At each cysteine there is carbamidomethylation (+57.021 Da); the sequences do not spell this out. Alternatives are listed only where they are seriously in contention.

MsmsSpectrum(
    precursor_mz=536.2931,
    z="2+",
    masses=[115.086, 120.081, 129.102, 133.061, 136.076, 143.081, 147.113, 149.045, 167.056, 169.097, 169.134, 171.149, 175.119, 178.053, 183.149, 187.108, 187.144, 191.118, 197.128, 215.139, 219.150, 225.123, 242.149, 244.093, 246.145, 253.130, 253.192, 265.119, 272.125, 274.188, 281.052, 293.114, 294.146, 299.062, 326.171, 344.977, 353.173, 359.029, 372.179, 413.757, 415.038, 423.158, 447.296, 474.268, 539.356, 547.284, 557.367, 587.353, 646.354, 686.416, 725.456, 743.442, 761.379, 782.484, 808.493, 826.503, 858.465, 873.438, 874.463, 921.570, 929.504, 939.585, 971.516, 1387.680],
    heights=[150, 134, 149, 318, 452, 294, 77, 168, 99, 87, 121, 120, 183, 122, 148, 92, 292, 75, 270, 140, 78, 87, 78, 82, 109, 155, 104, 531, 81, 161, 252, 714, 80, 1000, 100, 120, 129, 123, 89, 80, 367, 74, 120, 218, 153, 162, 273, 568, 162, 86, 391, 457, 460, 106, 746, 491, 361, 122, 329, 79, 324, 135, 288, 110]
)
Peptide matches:
* AAADGVLAEVR: confident
Error: -0.4 ppm
Precursor neutral mass: 1070.572 Da
Order not shown by the fragments: A8-E9
Peaks accounted for:
175.119,y1 +R
274.188,y2 +V
474.268,y4 +AE
587.353,y5 +L
686.416,y6 +V
743.442,y7 +G
858.465,y8 +D
929.504,y9 +A
143.081,b2 +AA
115.086,a2

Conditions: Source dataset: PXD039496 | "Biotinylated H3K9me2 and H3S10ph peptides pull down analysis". Derived from Mus musculus. Recorded for this sample: strain: EGFP-SSC cell line; material: spermatogonial stem cell lysate; time: 48 h differentiation co-culture; extract: biotin-streptavidin peptide pull-down, on-bead digest. The sample was digested using trypsin. Measurements were performed with Orbitrap Fusion Lumos as the instrument. The peak lists were processed by MaxQuant, which moves fragments of known charge to their 1+ m/z.